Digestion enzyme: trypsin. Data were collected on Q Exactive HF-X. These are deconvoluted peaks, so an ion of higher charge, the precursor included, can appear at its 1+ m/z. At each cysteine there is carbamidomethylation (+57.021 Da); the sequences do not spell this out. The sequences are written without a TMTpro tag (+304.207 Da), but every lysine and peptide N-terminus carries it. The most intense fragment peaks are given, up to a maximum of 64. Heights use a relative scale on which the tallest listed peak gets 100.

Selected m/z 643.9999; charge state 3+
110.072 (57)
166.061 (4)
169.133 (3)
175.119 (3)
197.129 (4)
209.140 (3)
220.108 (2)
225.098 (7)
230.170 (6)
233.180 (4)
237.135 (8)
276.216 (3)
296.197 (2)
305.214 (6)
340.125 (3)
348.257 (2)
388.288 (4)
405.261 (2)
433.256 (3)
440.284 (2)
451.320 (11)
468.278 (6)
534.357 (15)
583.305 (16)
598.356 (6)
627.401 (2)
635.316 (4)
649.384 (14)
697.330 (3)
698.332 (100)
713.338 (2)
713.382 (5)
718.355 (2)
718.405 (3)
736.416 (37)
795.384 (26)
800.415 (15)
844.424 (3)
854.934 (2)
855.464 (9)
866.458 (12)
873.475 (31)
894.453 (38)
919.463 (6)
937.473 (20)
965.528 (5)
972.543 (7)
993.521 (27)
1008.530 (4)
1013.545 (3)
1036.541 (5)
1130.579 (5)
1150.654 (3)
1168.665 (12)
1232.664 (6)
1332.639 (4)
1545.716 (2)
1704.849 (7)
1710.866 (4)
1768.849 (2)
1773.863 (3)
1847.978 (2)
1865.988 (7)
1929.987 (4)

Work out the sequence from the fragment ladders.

The precursor, m/z 643.9999 with charge state 3+, has neutral mass 1928.978 Da.

Take water plus a proton (19.018) as the start and read the y series from the C-terminus:
y1 451.320: +432.302 = K(+304.21)
y2 598.356: +147.036 = M(+15.99)
y3 713.382: +115.026 = D
y4 800.415: +87.033 = S
y5 937.473: +137.058 = H
y6 1036.541: +99.068 = V
y8 1232.664: +196.123 = perhaps P + V (order unknown)
What remains between the final y ion and the whole peptide (MH+)? 697.32 = an unread stretch

b series | from N-terminus | start H+ (1.007):
b1 468.278: +467.271 = Y with the terminal +304.21
b2 583.305: +115.027 = D
b3 698.332: +115.027 = D
b4 795.384: +97.052 = P
b5 894.453: +99.069 = V
b6 993.521: +99.068 = V
b7 1130.579: +137.058 = H
b9 1332.639: +202.060 = perhaps A + M, or D + S (order unknown)
Gap between the last b ion and the whole peptide (MH+, less water): 579.34 = perhaps K(+304.21) + M(+15.99) (order unknown)

The peptide comes out as YDDPVVHSDM(ox)K, calculated mass 1928.980 Da.

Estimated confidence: 99%
Peak assignments: immonium H = 110.072, int. PV-CO = 169.133, int. PV = 197.129, int. VH-CO = 209.140, int. HS = 225.098, int. VH = 237.135, int. PVV = 296.197, cleaved tag = 305.214, int. HSD = 340.125, int. PVVH = 433.256, a1 = 440.284, y1 = 451.320, b1 = 468.278, y2-CH4SO = 534.357, b2 = 583.305, y2 = 598.356, int. PVVHSD = 635.316, y3-CH4SO = 649.384, b3 = 698.332, y3 = 713.382, y4-CH4SO = 736.416, b4 = 795.384, y4 = 800.415, a5 = 866.458, y5-CH4SO = 873.475, b5 = 894.453, y5-H2O = 919.463, y5 = 937.473, a6 = 965.528, y6-CH4SO = 972.543, b6 = 993.521, y6 = 1036.541, b7 = 1130.579, y8-CH4SO = 1168.665, y8 = 1232.664, b9 = 1332.639, precursor = 1929.987